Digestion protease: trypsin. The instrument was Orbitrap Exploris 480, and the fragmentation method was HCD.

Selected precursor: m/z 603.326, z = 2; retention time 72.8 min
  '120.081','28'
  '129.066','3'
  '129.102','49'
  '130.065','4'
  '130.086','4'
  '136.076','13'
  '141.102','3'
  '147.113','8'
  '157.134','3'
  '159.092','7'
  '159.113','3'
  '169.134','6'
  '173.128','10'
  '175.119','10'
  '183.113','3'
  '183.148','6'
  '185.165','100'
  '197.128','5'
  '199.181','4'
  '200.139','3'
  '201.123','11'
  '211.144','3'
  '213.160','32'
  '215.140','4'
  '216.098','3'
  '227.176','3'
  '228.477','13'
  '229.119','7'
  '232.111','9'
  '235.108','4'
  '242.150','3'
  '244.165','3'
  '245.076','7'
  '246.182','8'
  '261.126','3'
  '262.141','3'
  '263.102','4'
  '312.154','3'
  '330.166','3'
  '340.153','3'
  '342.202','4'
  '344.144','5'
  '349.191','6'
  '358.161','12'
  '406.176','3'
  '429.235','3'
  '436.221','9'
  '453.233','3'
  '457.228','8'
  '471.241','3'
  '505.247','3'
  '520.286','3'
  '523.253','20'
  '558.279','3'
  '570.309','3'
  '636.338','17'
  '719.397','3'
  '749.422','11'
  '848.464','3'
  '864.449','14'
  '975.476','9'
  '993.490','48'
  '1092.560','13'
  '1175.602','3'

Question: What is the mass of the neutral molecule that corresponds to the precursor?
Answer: From (m/z − 1.00728) × 2 we get 1204.637 Da.

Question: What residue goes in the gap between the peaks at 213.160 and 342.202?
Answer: A difference of 129.042 is observed; it matches glutamate (E), residue mass 129.043.

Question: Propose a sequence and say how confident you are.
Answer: LVEDILSSCKV [near certain]

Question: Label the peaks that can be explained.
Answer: 246.182 y(2) | 349.191 y(3) | 436.221 y(4) | 523.253 y(5) | 636.338 y(6) | 749.422 y(7) | 864.449 y(8) | 993.490 y(9) | 1092.560 y(10) | 213.160 b(2) | 342.202 b(3) | 457.228 b(4) | 570.309 b(5) | 505.247 y(5)-H2O | 975.476 y(9)-H2O | 185.165 a(2) | 429.235 a(4) | 173.128 int(LS-CO) | 183.113 int(LS-H2O) | 199.181 int(IL-CO) | 201.123 int(LS) | 227.176 int(IL) | 229.119 int(VE) | 232.111 int(CK) | 245.076 int(ED) | 344.144 int(VED) | 358.161 int(EDI) | 406.176 int(SSCK) | 471.241 int(EDIL)

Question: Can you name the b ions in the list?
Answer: b2, b3, b4 and b5.

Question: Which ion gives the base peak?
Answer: m/z 185.165 corresponds to a(2), i.e. the first 2 residues (LV), charge 1+, minus CO.